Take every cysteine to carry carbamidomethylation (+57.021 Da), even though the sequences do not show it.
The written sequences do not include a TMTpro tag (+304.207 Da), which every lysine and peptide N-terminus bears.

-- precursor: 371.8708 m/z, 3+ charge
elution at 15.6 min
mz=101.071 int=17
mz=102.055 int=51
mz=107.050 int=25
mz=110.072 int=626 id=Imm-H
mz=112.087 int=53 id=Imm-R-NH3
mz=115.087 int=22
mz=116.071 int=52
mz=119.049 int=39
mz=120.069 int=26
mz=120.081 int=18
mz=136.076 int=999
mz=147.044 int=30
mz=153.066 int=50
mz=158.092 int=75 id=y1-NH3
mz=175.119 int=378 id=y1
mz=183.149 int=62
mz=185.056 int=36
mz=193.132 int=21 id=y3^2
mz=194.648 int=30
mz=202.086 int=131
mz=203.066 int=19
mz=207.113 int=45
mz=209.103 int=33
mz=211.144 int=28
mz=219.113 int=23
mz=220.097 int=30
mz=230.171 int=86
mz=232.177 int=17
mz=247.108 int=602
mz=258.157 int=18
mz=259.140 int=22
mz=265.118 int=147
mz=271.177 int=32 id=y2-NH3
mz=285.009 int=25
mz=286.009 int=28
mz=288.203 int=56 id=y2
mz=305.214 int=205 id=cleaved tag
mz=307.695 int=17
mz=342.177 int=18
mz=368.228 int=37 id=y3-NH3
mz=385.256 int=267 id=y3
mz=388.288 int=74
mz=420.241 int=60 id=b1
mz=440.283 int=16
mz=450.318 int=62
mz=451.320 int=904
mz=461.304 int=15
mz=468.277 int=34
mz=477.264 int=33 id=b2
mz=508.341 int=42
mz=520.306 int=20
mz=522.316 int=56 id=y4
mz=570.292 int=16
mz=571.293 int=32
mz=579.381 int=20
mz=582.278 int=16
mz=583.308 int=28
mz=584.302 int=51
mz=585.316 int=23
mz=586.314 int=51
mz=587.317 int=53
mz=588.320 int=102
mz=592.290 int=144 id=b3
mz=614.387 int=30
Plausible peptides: {"DGDHPLR": "99%"}
Modifications: only the fixed ones | Elemental formula: C41[13C]7H77N13[15N]2O15 | Calculated mass: 1112.5899 Da | Mass error: +0.6 ppm | Explained intensity: 32% | Bond coverage: 6 of 6 | Source protein: Eukaryotic translation initiation factor NCBP (NCBP, Q9FK59) | Position in protein: 40-46 | Residues whose order the peaks leave open: none

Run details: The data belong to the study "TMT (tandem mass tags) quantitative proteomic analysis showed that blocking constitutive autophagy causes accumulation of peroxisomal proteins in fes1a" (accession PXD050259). The analysed material came from Arabidopsis thaliana. The sample: material: seedlings; medium: MS solid medium. Digestion of the proteins employed trypsin. Note that the data were acquired on Q Exactive HF with HCD fragmentation.